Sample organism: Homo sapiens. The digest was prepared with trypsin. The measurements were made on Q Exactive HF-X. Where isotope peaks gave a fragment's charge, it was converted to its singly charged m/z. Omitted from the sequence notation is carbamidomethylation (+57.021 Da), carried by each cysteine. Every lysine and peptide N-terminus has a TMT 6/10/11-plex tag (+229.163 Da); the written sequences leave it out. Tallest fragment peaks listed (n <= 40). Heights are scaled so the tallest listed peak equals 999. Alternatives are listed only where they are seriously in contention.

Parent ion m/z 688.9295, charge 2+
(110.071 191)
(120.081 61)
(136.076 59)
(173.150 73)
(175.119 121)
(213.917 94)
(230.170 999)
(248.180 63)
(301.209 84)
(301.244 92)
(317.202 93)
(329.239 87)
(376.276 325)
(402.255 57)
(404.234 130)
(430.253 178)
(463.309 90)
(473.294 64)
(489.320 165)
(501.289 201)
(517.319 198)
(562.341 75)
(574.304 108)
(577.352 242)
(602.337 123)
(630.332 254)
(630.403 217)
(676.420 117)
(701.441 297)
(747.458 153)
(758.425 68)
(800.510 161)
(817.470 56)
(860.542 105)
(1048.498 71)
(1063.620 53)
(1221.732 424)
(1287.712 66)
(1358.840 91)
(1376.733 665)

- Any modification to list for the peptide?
  No.

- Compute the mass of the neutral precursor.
  1375.844 Da = 2 × (m/z − 1.00728).

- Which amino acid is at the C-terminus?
  K, lysine.

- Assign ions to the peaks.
  cleaved tag	230.170
y1	376.276
b5	701.441
y3	577.352
b4	630.403
b3	517.319
a3	489.320
b6	800.510
y5	747.458
b2	404.234
y4	676.420
y6	860.542
b1	317.202
y2-NH3	473.294

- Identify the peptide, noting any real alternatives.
  SSLLAVSNK
Chance of being right: 0.99
Close rivals: none in contention

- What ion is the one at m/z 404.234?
  What appears at m/z 404.234 is b2, namely the first 2 residues (SS), charge 1+.

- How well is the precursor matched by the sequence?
  m/z (calc) = 688.9293; error = +0.3 ppm.

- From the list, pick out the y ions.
  y1, y3, y4, y5 and y6.